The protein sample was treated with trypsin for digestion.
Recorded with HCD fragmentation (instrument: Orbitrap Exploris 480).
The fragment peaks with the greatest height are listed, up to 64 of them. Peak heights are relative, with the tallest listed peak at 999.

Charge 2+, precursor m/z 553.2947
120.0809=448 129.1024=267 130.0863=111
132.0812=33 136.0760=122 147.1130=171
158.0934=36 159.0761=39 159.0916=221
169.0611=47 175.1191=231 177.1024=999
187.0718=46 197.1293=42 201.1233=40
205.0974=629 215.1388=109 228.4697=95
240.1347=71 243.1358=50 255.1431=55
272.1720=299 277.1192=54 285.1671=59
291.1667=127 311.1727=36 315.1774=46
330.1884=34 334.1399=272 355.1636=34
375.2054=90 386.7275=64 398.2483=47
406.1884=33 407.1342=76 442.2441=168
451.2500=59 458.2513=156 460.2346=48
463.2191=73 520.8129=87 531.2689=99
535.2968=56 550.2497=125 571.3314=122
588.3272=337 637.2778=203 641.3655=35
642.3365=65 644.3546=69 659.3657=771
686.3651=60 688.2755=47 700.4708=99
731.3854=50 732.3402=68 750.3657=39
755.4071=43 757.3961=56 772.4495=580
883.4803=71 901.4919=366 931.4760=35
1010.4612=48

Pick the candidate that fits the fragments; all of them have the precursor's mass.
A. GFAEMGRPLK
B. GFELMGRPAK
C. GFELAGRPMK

C = GFELAGRPMK. Tally of matched b and y ions: 4 for A, 9 for B and 12 for C.

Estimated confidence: 99%
Matched peaks:
147.1130: y1
375.2054: y3
588.3272: y5
659.3657: y6
330.1884: y6 2+
772.4495: y7
386.7275: y7 2+
901.4919: y8
451.2500: y8 2+
205.0974: b2
334.1399: b3
731.3854: b7
129.1024: y1-H2O
130.0863: y1-NH3
642.3365: y6-NH3
883.4803: y8-H2O
442.2441: y8-H2O 2+
177.1024: a2
215.1388: int EL-CO
243.1358: int EL
277.1192: int FE
285.1671: int AGR
398.2483: int LAGR
120.0809: imm. F